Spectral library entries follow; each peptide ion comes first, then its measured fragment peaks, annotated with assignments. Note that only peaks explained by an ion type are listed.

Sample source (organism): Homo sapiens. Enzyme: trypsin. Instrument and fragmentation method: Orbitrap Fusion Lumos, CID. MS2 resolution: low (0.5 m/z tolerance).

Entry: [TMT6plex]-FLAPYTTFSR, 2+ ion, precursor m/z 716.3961
349.3, 12 "a1"
377.3, 51 "b1"
392.2, 8 "y3-NH3"
490.4, 63 "b2"
533.5, 11 "a3"
561.5, 96 "b3"
707.5, 53 "prec-H2O^2"
821.6, 17 "b5"
871.6, 100 "y7"
872.7, 6 "y7 iso1"
922.6, 18 "b6"
924.5, 7 "y8-H2O"
942.5, 66 "y8"
1005.7, 9 "b7-H2O"
1023.7, 16 "b7"
1055.7, 76 "y9"
1056.7, 5 "y9 iso1"
1170.7, 12 "b8"
1257.7, 12 "b9"
Chance of being right: 99%

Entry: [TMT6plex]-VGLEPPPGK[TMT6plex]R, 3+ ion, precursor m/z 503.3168
440.9, 100 "y6^2"
471.4, 2 "a3"
590.5, 5 "y9^2"
600.5, 4 "a4"
628.5, 49 "b4"
629.5, 2 "b4 iso1"
Chance of being right: 99%

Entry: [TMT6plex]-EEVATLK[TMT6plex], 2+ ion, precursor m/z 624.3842
331.3, 19 "a1"
359.3, 38 "b1"
376.3, 70 "y1"
460.3, 14 "a2"
488.3, 100 "b2"
559.4, 15 "a3"
572.4, 4 "y3-H2O"
587.4, 74 "b3"
590.5, 75 "y3"
615.5, 55 "prec-H2O^2"
630.5, 4 "a4"
643.5, 5 "y4-H2O"
658.5, 59 "b4"
659.4, 3 "b4 iso1"
661.5, 99 "y4"
731.5, 4 "a5"
741.5, 12 "b5-H2O"
759.5, 48 "b5"
760.6, 89 "y5"
761.6, 3 "y5 iso1"
844.6, 4 "a6"
854.6, 24 "b6-H2O"
871.6, 9 "y6-H2O"
872.6, 37 "b6"
873.5, 2 "b6 iso1"
889.7, 57 "y6"
890.6, 16 "y6 iso1"
Chance of being right: 99%

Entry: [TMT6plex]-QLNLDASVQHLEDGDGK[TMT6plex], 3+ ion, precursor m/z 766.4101
376.3, 14 "y1"
433.3, 72 "y2"
548.3, 10 "y3"
550.4, 36 "y8^2"
585.4, 10 "b3"
605.4, 100 "y4"
659.6, 13 "b10-H2O^2"
668.5, 89 "b10^2"
698.5, 11 "b4"
720.4, 54 "y5"
725.1, 77 "b11^2"
743.1, 54 "y12^2"
789.5, 49 "b12^2"
813.5, 60 "b5"
831.5, 24 "y6-H2O"
847.1, 94 "b13^2"
849.5, 99 "y6"
875.5, 18 "b14^2"
884.6, 24 "b6"
933.1, 70 "b15^2"
953.6, 16 "b7-H2O"
961.5, 13 "b16^2 or y16-H2O^2"
962.6, 62 "y7"
971.6, 24 "b7"
1052.7, 23 "b8-H2O"
1070.6, 52 "b8"
1071.8, 18 "b8 iso1"
1099.6, 30 "y8"
1180.7, 11 "b9-H2O"
1181.8, 9 "b9-H2O iso1"
1198.8, 68 "b9"
Chance of being right: 99%

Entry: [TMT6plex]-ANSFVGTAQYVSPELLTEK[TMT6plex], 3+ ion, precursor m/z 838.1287
376.3, 27 "y1"
489.5, 9 "b8^2"
505.3, 20 "y2"
530.1, 27 "y7^2"
553.5, 8 "b9^2"
573.7, 16 "y8^2"
606.4, 45 "y3"
607.4, 11 "y3 iso1"
635.1, 100 "b10^2"
649.5, 12 "b4"
684.7, 66 "b11^2"
704.7, 5 "y10^2"
719.6, 28 "y4"
728.2, 56 "b12^2"
748.5, 20 "b5"
749.4, 7 "b5 iso1"
897.9, 24 "b15^2"
906.5, 8 "b7"
953.9, 14 "b16^2"
977.6, 7 "b8"
978.5, 5 "b8 iso1"
1058.7, 44 "y7"
1059.7, 34 "y7 iso1"
1105.7, 15 "b9"
1145.8, 33 "y8"
1244.8, 11 "y9"
1245.8, 8 "y9 iso1"
1268.8, 6 "b10"
1367.8, 31 "b11"
1454.9, 16 "b12"
Chance of being right: 99%

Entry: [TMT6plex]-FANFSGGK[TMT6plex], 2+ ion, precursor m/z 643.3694
349.3, 22 "a1"
376.2, 19 "y1"
377.3, 44 "b1"
420.3, 9 "a2"
433.4, 10 "y2"
448.3, 35 "b2"
490.3, 31 "y3"
534.4, 8 "a3"
562.4, 43 "b3"
563.4, 3 "b3 iso1"
577.4, 61 "y4"
634.8, 100 "prec-H2O^2"
681.5, 20 "a4"
706.4, 3 "y5-H2O"
709.5, 37 "b4"
710.5, 4 "b4 iso1"
724.4, 42 "y5"
778.5, 3 "b5-H2O"
796.5, 26 "b5"
821.5, 7 "y6-NH3"
838.5, 51 "y6"
853.4, 6 "b6"
891.6, 4 "y7-H2O"
909.6, 70 "y7"
Chance of being right: 99%